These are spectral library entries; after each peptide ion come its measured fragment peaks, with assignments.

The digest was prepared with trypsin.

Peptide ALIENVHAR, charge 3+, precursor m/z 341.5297
<pre>
[102.055,44] [imm. E]
[110.071,158] [imm. H]
[112.087,23] [imm. R-NH3]
[115.087,999]
[120.081,43]
[129.102,90]
[130.086,30]
[136.075,36]
[143.118,30]
[145.122,25]
[147.112,22]
[157.133,743] [a2]
[157.140,38]
[159.076,21]
[173.128,78]
[175.118,224] [y1]
[183.099,29]
[185.128,168] [b2]
[185.164,91]
[186.123,38]
[192.110,77] [y3++]
[195.776,18]
[199.180,382] [internal LI-CO]
[209.102,22] [internal HA]
[213.097,60]
[213.159,23]
[215.138,253] [internal IE-CO]
[221.465,87]
[222.655,32]
[226.081,45] [internal EN-H2O]
[227.175,109] [internal LI]
[241.644,37] [y4++]
[243.133,138] [internal IE]
[244.091,46] [internal EN]
[246.155,170] [y2]
[246.636,34]
[284.135,22]
[298.666,92] [y5++]
[324.985,19]
[345.668,48]
[354.182,203] [y6-H2O++]
[355.173,33]
[357.175,69] [internal IEN]
[359.027,417]
[363.187,94] [y6++]
[366.187,32] [y3-NH3]
[383.214,353] [y3]
[419.728,93] [y7++]
[462.207,23]
[468.255,23]
[469.259,79]
[480.279,29]
[481.283,42]
[482.280,141] [y4]
[492.268,20]
[579.298,59] [y5-NH3]
[582.344,18]
[596.324,571] [y5]
[607.291,34]
[707.355,55] [y6-H2O]
[708.345,67] [y6-NH3]
[725.367,614] [y6]
[736.334,80]
[862.470,19]
</pre>
How sure: very strong, 99%

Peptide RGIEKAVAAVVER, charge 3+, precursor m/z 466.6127
<pre>
[110.071,190]
[112.087,83] [imm. R-NH3]
[115.086,97]
[116.070,86]
[120.081,459]
[129.102,649]
[130.086,118]
[136.075,276]
[143.117,485]
[147.112,149]
[157.133,92]
[158.092,123] [y1-NH3]
[159.112,101]
[171.112,212]
[171.148,136]
[175.118,759] [y1]
[183.148,105]
[185.164,426]
[187.143,110]
[199.180,114]
[201.123,235]
[202.081,482]
[213.159,152]
[229.117,88]
[242.149,90] [internal AVA]
[283.673,235] [b5-H2O++]
[287.133,82] [y2-NH3]
[292.678,175] [b5++]
[301.149,115]
[314.199,255]
[327.705,83]
[328.197,495] [b6++]
[345.223,81]
[363.734,621]
[377.730,318] [b7++]
[386.200,87] [y3-NH3]
[399.251,299]
[403.228,157] [y3]
[413.249,176] [b8++]
[428.733,637]
[434.770,159]
[442.239,428]
[448.768,215] [b9++]
[478.797,171]
[498.301,198] [b10++]
[502.296,279] [y4]
[505.275,311]
[531.323,205]
[532.327,265]
[547.837,80] [b11++]
[573.333,576] [y5]
[584.347,128] [b5]
[592.801,162]
[599.841,82]
[630.389,152]
[631.394,304]
[632.333,82]
[644.370,999] [y6]
[703.373,160]
[705.393,218]
[730.462,203]
[743.439,346] [y7]
[804.460,103]
[814.476,228] [y8]
</pre>
How sure: very strong, 99%

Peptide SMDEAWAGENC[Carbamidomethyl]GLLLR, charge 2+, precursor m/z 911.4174
<pre>
[110.071,40]
[120.081,149]
[129.102,166]
[130.065,67]
[130.086,42]
[132.081,39]
[136.075,139]
[141.102,41]
[143.081,106]
[143.118,48]
[147.112,74]
[157.133,42]
[159.091,194] [imm. W]
[169.096,52]
[169.133,73]
[175.118,305] [y1]
[183.149,63]
[185.092,56]
[185.164,102]
[187.071,43] [internal GE]
[187.143,36]
[191.084,151] [a2]
[199.107,40]
[199.180,53] [internal LL-CO]
[200.139,52]
[201.086,44] [internal EA]
[201.122,45]
[213.159,83]
[215.138,45]
[217.081,68] [internal DE-CO]
[219.079,103] [b2]
[220.862,130]
[227.174,50] [internal LL]
[228.133,85]
[244.092,44] [internal EN]
[245.076,195] [internal DE]
[258.123,79] [internal AW]
[282.181,36]
[288.201,118] [y2]
[316.112,271] [internal DEA]
[334.104,121] [b3]
[376.116,43] [internal MDE]
[385.133,54]
[401.284,102] [y3]
[445.138,53] [b4-H2O]
[463.148,73] [b4]
[516.174,81] [b5-H2O]
[534.185,73] [b5]
[571.390,75] [y5]
[596.277,58]
[675.242,47]
[731.421,66] [y6]
[777.386,37]
[782.355,43]
[783.346,36]
[791.300,76] [b7]
[845.465,198] [y7]
[974.505,112] [y8]
[1031.526,922] [y9]
[1085.533,36] [y10-NH3]
[1102.562,999] [y10]
[1288.642,533] [y11]
[1359.683,223] [y12]
[1488.723,37] [y13]
</pre>
How sure: very strong, 99%